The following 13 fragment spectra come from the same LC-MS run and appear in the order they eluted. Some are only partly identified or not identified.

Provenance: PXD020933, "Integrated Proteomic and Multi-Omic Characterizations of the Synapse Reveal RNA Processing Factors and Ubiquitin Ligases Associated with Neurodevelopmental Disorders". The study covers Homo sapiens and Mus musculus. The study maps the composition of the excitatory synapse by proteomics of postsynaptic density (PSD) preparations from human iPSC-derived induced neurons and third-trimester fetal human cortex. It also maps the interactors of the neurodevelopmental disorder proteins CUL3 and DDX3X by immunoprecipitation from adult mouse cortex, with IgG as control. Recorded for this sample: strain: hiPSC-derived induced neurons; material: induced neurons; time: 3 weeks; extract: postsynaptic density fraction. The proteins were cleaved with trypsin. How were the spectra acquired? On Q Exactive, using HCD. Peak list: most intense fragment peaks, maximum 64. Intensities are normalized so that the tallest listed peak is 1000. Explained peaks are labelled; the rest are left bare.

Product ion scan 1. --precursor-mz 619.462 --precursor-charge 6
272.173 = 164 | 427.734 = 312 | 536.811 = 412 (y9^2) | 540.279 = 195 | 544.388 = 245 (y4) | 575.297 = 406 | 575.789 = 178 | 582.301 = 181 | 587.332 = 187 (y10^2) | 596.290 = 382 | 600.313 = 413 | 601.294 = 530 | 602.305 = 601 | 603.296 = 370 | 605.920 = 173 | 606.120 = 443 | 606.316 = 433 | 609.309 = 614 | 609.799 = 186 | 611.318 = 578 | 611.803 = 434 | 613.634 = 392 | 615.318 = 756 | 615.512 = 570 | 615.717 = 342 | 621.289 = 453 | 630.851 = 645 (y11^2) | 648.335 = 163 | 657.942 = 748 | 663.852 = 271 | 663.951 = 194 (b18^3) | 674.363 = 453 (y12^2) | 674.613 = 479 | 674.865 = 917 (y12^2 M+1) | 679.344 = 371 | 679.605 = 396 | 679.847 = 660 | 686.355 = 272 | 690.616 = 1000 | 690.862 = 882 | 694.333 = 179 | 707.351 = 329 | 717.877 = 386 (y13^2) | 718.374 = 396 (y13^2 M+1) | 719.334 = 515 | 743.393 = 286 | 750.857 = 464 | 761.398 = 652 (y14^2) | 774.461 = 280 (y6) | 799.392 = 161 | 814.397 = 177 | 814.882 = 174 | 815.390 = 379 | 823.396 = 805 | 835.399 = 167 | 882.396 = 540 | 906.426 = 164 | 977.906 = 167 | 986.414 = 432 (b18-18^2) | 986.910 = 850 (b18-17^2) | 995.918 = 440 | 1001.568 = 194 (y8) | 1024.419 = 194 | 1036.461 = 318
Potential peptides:
1) EQHQHSDLDSNQTHSSGTVTSSSSTANIDDLKKR isolated at M+1 0.80
2) other 0.20
Neutral mass: 3710.728 Da (M+1 peak)

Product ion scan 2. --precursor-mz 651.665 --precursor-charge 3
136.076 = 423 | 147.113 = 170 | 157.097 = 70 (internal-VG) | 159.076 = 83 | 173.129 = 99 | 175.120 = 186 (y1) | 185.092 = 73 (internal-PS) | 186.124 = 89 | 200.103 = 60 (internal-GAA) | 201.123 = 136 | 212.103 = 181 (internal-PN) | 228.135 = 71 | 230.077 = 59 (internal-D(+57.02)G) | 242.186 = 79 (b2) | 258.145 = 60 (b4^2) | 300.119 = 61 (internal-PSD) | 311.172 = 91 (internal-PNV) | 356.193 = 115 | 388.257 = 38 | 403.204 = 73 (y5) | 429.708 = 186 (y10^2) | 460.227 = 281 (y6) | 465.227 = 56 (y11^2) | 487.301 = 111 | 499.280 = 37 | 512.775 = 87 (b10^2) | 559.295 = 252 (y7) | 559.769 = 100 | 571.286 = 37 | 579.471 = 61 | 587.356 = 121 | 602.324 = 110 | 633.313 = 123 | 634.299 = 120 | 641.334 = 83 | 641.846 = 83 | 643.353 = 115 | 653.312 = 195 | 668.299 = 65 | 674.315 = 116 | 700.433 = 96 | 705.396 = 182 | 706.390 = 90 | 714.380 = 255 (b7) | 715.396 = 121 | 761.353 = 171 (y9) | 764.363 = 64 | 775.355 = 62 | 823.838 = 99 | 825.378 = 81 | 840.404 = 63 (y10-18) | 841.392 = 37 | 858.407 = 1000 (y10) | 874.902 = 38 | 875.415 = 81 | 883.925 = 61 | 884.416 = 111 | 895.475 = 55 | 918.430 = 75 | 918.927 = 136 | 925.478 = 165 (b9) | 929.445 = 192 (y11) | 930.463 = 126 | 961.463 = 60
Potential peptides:
1) IKTD(+57.02)GAAPNVAPSDVGGGGGR 0.30
2) IK(+57.02)TDGAAPNVAPSDVGGGGGR 0.20
3) (+57.02)-IKTDGAAPNVAPSDVGGGGGR 0.20
4) other 0.30
The peaks do not settle the modification site.
Neutral mass: 1951.973 Da

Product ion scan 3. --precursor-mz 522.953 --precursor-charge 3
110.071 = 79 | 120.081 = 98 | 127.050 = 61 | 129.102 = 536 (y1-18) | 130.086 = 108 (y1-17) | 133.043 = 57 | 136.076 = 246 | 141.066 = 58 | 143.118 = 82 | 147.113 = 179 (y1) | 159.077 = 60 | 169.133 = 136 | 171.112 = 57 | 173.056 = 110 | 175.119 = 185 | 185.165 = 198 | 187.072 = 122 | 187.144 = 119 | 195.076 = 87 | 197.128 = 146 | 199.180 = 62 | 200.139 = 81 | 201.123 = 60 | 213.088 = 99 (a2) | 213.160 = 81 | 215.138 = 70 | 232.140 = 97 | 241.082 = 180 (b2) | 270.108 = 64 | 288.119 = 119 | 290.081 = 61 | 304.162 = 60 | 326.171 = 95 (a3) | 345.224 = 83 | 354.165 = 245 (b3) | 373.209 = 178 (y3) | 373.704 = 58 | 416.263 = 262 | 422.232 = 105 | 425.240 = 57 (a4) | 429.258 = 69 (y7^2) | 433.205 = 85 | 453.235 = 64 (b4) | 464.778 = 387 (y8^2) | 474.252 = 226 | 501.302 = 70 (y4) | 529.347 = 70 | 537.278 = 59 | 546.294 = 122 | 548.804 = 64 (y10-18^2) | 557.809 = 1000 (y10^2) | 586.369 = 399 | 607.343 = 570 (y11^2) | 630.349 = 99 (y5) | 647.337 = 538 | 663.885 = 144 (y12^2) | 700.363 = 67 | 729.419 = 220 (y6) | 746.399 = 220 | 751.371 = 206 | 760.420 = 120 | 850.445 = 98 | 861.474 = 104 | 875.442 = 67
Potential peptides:
1) EE(-18.01)LVADAKVEKPEK 0.45
2) E(-18.01)ELVADAKVEKPEK 0.45
The peaks do not settle the modification site.
From protein: Neurofilament medium polypeptide (NEFM, P07197); Organism: Homo sapiens; Neutral mass: 1565.837 Da

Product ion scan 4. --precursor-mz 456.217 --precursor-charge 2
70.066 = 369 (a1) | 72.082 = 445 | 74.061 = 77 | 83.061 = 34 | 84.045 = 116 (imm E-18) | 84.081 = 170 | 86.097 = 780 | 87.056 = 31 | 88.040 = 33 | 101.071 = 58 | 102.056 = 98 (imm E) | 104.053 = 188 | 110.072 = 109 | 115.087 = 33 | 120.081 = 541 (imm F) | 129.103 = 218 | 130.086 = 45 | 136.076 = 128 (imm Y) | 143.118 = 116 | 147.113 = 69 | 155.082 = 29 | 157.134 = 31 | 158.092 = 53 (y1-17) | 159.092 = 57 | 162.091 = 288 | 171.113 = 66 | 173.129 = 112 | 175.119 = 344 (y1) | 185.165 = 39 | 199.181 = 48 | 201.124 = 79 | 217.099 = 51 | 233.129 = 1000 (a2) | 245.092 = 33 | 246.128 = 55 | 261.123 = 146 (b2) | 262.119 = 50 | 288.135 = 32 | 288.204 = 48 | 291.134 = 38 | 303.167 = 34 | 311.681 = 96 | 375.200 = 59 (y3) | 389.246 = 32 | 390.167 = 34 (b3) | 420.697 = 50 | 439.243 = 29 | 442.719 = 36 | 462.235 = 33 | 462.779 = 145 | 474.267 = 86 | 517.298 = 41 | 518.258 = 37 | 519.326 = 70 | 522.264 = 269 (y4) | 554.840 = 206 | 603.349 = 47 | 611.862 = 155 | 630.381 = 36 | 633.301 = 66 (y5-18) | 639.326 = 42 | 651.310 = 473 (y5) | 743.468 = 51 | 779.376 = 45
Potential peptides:
1) (+26.02)-AYEFAER 0.65
2) other 0.35
Neutral mass: 910.419 Da

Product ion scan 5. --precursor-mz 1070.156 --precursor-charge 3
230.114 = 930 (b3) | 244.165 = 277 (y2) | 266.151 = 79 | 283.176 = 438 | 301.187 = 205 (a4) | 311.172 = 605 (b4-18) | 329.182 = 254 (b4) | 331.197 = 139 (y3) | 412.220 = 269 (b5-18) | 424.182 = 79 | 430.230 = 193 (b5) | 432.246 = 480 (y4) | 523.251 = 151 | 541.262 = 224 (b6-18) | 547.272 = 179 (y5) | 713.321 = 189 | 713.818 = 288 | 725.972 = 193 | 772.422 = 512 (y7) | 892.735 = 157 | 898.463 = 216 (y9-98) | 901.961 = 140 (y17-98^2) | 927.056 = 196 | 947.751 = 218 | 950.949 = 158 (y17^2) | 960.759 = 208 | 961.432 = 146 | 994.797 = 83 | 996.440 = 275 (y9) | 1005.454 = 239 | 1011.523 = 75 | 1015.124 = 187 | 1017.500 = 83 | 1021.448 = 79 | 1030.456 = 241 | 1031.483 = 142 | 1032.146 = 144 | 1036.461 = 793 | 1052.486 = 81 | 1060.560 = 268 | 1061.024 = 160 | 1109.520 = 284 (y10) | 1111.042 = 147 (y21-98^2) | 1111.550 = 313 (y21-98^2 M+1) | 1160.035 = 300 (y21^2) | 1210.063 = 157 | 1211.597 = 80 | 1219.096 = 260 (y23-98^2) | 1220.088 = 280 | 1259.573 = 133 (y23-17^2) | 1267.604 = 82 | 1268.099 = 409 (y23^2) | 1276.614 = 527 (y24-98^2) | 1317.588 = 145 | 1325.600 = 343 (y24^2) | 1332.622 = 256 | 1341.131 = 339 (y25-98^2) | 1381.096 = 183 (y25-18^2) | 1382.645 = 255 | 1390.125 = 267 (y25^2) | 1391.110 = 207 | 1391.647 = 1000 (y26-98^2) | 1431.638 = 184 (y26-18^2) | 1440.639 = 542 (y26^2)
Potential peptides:
1) GATVTEDSETSTESFQKEATLGS(+79.97)PKDTSPK 0.90
Molecular formula: C130H211N34O58P; Bond coverage: 14 of 29; From protein: Ankyrin-2 (ANK2, Q01484); Organism: Homo sapiens; Neutral mass: 3207.446 Da; Order not shown by the fragments: G1-T3, S8-E9, T10-E13, S14-T20, G22-S23, P24-K25, P29-K30

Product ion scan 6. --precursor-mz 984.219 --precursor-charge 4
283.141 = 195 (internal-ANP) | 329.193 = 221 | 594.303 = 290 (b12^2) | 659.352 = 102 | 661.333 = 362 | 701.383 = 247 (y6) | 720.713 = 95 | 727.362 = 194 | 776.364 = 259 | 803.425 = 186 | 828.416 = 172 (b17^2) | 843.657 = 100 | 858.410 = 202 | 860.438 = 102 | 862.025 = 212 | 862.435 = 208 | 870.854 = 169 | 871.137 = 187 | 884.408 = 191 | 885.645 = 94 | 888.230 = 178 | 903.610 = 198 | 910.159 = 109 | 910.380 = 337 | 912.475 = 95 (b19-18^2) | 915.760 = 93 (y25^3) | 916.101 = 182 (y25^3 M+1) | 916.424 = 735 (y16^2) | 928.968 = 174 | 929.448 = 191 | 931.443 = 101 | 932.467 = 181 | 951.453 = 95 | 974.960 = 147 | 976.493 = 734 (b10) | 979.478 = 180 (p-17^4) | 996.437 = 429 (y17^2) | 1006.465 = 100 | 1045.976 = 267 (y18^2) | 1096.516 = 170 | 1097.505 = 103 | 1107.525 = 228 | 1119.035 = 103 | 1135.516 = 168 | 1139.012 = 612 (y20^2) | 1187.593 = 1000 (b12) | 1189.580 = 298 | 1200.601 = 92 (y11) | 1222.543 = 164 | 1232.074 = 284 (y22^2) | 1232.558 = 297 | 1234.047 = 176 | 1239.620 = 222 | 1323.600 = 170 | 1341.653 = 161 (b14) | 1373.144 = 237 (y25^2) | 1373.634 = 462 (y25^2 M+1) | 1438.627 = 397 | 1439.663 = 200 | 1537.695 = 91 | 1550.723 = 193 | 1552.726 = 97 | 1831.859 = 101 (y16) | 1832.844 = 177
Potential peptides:
1) GPTPQRPGANPNPGQSVSVVC(+57.02)PM(+15.99)EEEEEAAVAEKEPK isolated at M+2 0.90
Molecular formula: C164H263N47O61S2; Bond coverage: 10 of 36; From protein: Syntaphilin (SNPH, O15079); Organism: Homo sapiens; Neutral mass: 3932.847 Da (M+2 peak); Order not shown by the fragments: G1-N10, P11-N12, P13-G14, S16-V17, S18-V19, P22-E26, E27-V31, A32-K37

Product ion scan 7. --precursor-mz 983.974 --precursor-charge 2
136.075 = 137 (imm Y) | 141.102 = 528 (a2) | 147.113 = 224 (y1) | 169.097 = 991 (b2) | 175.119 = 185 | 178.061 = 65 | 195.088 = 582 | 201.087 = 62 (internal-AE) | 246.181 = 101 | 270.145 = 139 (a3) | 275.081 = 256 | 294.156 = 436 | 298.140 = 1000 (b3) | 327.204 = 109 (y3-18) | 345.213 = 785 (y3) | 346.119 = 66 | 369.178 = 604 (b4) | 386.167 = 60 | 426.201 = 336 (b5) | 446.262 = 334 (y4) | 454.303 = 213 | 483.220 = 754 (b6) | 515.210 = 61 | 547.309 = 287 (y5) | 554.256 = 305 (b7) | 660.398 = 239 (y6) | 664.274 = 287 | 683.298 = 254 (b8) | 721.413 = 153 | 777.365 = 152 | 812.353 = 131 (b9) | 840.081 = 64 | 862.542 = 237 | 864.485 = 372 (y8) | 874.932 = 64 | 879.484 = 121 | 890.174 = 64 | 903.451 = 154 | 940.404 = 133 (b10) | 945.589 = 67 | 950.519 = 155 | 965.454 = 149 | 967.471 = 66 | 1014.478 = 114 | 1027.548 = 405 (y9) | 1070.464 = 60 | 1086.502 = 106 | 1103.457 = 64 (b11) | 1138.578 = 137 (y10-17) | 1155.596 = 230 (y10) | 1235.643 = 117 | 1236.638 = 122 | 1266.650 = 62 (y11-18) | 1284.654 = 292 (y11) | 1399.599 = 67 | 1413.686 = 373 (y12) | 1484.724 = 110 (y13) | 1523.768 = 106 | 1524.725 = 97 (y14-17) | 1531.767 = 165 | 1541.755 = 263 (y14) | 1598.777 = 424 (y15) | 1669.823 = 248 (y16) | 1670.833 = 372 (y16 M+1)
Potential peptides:
1) (+26.02)-AAEAGGAEEQYGFLTTPTK 0.90
Bond coverage: 15 of 18; From protein: Microtubule-associated protein 1B (MAP1B, P46821); Organism: Homo sapiens; Neutral mass: 1965.933 Da; Order not shown by the fragments: A1-A2, G12-F13, P17-T18

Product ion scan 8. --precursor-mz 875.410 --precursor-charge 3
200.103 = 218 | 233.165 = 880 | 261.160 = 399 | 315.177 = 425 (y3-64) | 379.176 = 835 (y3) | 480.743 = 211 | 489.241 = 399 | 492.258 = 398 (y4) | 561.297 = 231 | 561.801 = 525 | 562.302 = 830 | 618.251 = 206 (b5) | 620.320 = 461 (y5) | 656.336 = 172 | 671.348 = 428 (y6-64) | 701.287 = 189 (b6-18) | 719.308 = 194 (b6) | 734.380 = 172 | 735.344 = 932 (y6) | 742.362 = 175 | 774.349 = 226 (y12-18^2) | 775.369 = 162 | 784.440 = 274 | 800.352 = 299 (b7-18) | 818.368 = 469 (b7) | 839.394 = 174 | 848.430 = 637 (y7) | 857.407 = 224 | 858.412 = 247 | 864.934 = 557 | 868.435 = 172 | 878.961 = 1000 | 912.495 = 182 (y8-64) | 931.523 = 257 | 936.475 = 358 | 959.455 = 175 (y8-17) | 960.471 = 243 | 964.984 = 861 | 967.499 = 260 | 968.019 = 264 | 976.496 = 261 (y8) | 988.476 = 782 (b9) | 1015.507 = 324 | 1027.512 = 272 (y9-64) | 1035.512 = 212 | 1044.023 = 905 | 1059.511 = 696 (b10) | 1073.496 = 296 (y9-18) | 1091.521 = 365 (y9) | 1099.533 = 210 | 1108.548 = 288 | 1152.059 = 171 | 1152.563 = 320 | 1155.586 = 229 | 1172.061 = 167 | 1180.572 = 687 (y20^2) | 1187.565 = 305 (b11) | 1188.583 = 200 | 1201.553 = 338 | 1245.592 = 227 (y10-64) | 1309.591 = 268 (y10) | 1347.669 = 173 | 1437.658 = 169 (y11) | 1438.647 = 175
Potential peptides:
1) YTEHSTVGLAQQW(+31.99)DQLDQLGM(+15.99)R 0.90
Molecular formula: C111H170N32O40S; Bond coverage: 15 of 21; Neutral mass: 2623.208 Da; Order not shown by the fragments: Y1-T2, E3-S5, G8-L9, G20-R22

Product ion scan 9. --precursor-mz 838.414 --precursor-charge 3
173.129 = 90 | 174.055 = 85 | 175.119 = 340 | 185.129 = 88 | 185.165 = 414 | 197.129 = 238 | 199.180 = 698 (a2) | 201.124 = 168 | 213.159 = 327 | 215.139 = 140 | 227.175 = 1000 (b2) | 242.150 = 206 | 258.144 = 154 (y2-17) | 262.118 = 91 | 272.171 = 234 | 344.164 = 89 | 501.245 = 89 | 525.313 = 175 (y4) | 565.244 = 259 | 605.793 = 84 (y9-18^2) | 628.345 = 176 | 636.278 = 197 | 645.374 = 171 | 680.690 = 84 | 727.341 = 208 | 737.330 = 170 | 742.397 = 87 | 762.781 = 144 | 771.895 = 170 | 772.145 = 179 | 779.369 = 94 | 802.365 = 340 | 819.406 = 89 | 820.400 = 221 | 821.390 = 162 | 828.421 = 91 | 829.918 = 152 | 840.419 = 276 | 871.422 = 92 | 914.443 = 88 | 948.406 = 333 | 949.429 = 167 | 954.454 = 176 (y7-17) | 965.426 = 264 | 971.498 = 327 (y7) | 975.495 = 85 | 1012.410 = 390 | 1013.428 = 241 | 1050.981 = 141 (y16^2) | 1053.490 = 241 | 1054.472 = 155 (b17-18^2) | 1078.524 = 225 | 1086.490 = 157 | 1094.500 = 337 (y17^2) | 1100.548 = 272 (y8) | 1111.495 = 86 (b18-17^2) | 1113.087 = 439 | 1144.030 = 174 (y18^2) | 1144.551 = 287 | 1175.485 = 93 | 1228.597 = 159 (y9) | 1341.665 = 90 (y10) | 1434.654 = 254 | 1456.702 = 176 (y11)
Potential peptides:
1) ILVSC(+57.02)NNQQDLQEW(+31.99)VEHLQK 0.40
2) other 0.60
Neutral mass: 2512.220 Da

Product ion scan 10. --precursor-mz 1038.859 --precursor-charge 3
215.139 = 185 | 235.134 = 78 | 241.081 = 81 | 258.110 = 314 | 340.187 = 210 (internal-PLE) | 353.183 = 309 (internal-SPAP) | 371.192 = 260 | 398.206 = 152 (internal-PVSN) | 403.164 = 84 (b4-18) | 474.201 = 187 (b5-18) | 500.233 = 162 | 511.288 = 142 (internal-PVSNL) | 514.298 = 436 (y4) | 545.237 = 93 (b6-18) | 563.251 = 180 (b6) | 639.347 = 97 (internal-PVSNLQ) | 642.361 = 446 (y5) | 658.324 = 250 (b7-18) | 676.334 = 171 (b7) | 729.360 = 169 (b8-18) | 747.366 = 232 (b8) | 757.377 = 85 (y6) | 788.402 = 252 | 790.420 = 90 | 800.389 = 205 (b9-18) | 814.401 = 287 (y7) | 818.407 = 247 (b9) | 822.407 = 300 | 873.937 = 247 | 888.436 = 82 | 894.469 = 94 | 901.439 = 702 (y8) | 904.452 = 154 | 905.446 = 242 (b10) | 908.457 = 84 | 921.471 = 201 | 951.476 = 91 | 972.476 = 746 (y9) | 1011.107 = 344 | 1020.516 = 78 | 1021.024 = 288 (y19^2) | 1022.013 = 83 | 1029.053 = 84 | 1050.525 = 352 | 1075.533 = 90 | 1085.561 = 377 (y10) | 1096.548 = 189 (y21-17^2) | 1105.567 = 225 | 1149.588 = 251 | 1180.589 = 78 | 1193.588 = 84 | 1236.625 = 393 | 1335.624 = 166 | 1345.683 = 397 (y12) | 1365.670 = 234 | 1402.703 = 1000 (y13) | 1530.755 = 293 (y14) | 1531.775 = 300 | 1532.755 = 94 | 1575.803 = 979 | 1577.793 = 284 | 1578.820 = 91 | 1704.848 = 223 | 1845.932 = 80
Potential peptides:
1) TM(+15.99)ATAALAASPAPVSNLQGPYLASGDQPLER isolated at M+1 0.95
Molecular formula: C134H217N37O46S; Bond coverage: 16 of 30; From protein: Voltage-dependent L-type calcium channel subunit beta-1 (CACNB1, Q02641); Organism: Homo sapiens; Neutral mass: 3113.555 Da (M+1 peak); Order not shown by the fragments: T1-A6, P11-A12, P13-L17, P20-Y21, P28-R31

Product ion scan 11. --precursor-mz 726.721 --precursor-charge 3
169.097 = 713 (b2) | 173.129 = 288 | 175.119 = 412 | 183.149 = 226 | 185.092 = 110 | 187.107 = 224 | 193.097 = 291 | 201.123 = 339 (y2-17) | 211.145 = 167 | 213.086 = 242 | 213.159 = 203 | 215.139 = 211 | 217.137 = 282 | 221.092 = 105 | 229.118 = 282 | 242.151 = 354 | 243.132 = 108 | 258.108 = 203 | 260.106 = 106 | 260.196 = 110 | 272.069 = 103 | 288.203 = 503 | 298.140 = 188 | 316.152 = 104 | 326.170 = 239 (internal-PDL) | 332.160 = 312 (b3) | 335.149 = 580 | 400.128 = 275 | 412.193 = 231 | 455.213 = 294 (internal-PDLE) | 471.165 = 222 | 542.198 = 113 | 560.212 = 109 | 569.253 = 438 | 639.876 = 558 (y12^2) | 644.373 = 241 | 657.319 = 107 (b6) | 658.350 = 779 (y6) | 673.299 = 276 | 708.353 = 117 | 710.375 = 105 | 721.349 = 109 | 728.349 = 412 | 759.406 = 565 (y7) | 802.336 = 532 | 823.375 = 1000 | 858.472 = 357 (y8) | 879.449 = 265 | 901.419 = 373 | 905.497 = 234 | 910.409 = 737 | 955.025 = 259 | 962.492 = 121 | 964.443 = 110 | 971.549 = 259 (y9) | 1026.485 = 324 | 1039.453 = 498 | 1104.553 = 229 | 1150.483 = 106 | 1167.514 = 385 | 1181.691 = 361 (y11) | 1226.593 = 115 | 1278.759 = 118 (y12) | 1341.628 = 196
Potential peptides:
1) (+26.02)-AAYPDLENPPLLVTPSQQAK 0.40
2) other 0.60
Neutral mass: 2177.141 Da

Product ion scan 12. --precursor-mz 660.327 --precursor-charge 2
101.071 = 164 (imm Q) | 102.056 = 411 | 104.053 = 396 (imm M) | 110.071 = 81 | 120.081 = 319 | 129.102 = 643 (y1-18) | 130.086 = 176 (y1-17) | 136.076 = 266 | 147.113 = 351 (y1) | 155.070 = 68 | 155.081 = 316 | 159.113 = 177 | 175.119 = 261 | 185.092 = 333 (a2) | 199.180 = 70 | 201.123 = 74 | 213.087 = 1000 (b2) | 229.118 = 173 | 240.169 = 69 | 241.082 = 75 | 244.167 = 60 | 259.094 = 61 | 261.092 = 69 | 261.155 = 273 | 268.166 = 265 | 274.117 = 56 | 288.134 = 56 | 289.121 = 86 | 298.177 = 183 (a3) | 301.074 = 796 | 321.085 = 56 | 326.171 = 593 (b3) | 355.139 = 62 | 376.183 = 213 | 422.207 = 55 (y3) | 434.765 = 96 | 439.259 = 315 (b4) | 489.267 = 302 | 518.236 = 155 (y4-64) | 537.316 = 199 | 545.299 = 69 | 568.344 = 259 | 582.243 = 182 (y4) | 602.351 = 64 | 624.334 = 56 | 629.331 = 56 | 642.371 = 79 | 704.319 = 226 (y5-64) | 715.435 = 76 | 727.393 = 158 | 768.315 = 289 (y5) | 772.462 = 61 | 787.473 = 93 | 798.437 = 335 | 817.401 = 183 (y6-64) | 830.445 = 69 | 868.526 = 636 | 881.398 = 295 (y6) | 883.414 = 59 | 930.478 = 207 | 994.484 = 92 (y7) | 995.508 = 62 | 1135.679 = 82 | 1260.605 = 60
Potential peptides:
1) (+26.02)-DALLLWC(+57.02)QM(+15.99)K 0.85
2) other 0.15
Bond coverage: 7 of 9; Neutral mass: 1318.639 Da; Order not shown by the fragments: D1-A2, Q8-M9

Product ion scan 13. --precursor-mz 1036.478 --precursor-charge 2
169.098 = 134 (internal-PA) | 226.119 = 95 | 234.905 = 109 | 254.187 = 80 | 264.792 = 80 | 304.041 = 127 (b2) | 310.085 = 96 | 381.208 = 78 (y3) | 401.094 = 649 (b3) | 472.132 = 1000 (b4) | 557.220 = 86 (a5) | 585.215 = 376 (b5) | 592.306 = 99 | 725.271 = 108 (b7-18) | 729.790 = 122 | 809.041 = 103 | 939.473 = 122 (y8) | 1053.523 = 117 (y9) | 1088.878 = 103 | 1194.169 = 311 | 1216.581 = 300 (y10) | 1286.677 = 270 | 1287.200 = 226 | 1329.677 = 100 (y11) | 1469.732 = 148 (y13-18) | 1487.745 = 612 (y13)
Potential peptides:
1) C(+39.99)C(+57.02)PAIGTLYNTNTLESFK 0.90
Bond coverage: 9 of 17; From protein: Ubiquitin-like modifier-activating enzyme ATG7 (ATG7, O95352); Organism: Homo sapiens; Neutral mass: 2070.941 Da; Order not shown by the fragments: C1-C2, G6-T7, T11-E15, S16-K18